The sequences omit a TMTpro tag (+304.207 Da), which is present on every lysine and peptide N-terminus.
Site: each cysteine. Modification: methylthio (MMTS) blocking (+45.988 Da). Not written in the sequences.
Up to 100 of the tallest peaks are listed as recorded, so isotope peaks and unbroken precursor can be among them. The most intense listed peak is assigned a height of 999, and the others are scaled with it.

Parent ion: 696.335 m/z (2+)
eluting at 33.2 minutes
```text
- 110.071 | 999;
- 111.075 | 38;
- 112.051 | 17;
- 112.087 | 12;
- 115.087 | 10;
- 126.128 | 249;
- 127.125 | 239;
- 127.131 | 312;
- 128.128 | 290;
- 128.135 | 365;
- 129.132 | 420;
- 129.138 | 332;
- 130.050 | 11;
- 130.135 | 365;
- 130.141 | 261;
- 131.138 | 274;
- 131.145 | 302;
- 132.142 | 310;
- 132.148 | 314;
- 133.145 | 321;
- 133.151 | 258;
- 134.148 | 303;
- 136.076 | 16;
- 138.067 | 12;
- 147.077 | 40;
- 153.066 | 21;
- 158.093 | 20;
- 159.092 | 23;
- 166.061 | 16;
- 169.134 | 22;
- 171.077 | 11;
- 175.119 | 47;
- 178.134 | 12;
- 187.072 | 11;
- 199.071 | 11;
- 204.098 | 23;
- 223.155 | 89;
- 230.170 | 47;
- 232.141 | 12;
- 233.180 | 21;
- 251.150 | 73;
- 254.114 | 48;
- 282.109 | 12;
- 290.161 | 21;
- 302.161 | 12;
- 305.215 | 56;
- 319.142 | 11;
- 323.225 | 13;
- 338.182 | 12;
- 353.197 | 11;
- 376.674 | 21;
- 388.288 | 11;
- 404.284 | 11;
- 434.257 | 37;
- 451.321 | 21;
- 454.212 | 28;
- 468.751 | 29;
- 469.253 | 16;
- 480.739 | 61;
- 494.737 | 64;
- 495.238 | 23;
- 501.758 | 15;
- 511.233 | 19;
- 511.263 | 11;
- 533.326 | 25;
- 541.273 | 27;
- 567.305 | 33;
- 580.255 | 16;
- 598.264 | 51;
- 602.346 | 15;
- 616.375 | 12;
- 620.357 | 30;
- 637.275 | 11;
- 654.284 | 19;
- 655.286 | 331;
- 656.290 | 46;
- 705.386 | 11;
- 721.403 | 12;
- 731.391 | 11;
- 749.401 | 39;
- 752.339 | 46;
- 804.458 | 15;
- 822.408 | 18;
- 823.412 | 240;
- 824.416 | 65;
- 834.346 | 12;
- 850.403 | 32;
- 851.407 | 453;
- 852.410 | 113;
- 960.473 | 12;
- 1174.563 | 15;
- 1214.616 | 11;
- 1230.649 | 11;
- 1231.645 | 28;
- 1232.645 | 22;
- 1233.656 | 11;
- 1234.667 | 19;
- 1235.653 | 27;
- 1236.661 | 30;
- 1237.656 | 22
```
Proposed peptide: CGSGPVHISGQ [confident, 99%]
Calculated mass: 1390.6658 Da | Explained intensity: 87% | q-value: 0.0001 | Protein: Nucleophosmin (NPM1, P06748) | Position in protein: 104-114 | Species: Homo sapiens | Neutral mass: 1390.655 Da | Residues the ladder does not order: I8-S9
Matched peaks:
110.071 → imm(H)
111.075 → imm(H) M+1
126.128 → reporter ion
127.125 → reporter ion
127.131 → reporter ion
128.128 → reporter ion
128.135 → reporter ion
129.132 → reporter ion
129.138 → reporter ion
130.135 → reporter ion
130.141 → reporter ion
131.138 → reporter ion
131.145 → reporter ion
132.142 → reporter ion
132.148 → reporter ion
133.145 → reporter ion
133.151 → reporter ion
134.148 → reporter ion
147.077 → y1
187.072 → y2-NH3
204.098 → y2
223.155 → HI-CO internal
251.150 → HI internal
305.215 → cleaved tag
338.182 → HIS internal
454.212 → b1
494.737 → b7^2+
495.238 → b7^2+ M+1
511.233 → b2
541.273 → y5
580.255 → b3-H2O
598.264 → b3
637.275 → b4-H2O
655.286 → b4
656.290 → b4 M+1
752.339 → b5
823.412 → a6
824.416 → a6 M+1
851.407 → b6
852.410 → b6 M+1

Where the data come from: The sample derives from Homo sapiens. Conditions of this sample: strain: LNCaP; material: nuclear lysate. Proteolytic enzyme: trypsin. Spectra from Orbitrap Exploris 480, fragmentation method HCD.